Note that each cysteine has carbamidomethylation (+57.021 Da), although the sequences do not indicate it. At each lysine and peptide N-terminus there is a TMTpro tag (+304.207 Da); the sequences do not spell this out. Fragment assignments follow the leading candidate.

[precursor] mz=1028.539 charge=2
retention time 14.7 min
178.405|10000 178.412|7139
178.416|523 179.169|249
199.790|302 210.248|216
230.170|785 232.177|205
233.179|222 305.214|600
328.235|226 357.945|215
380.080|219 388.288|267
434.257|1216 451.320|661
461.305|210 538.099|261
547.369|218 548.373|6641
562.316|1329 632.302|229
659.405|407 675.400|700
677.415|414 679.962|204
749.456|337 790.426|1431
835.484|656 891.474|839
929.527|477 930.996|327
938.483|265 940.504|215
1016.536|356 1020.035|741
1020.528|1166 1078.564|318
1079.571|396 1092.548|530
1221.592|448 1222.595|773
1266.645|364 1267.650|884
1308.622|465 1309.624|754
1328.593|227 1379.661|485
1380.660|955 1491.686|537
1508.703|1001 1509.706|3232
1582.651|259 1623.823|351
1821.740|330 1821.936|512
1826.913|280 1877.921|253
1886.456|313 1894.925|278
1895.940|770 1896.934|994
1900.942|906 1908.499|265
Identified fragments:
* 305.21 = tag ion
* 434.26 = b1
* 451.32 = y1
* 548.37 = y2
* 562.32 = b2
* 659.41 = y3-H2O
* 675.40 = b3
* 677.42 = y3
* 790.43 = b4
* 835.48 = y5
* 891.47 = b5
* 1078.56 = y7
* 1079.57 = y7 iso1
* 1092.55 = b7
* 1221.59 = b8
* 1266.65 = y9
* 1308.62 = b9
* 1379.66 = b10
* 1491.69 = b11-NH3
* 1508.70 = b11
Possible identities:
  EQLDTSNESAEPK: 0.99
Mods: only the fixed ones
Formula: C74[13C]14H144N18[15N]4O33
Calculated monoisotopic mass: 2055.0617 Da
Intensity explained: 34%
Cleavages seen: 12 of 12
Organism: Homo sapiens

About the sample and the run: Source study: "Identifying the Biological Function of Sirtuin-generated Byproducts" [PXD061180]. Species: Homo sapiens. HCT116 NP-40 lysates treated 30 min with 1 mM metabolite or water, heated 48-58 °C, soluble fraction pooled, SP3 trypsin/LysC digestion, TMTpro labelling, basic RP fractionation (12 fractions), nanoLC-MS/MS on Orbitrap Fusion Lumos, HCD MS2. Experimental condition: strain: HCT116; material: cell lysate; extract: soluble fraction after 48-58 °C heat gradient; multiplexed treatments: water control, O-acetyl-ADP-ribose, ADP-ribose, nicotinamide, NAD, AMP (1 mM each). The protease here was trypsin. Precursors were fragmented using HCD; instrument: Orbitrap Fusion Lumos.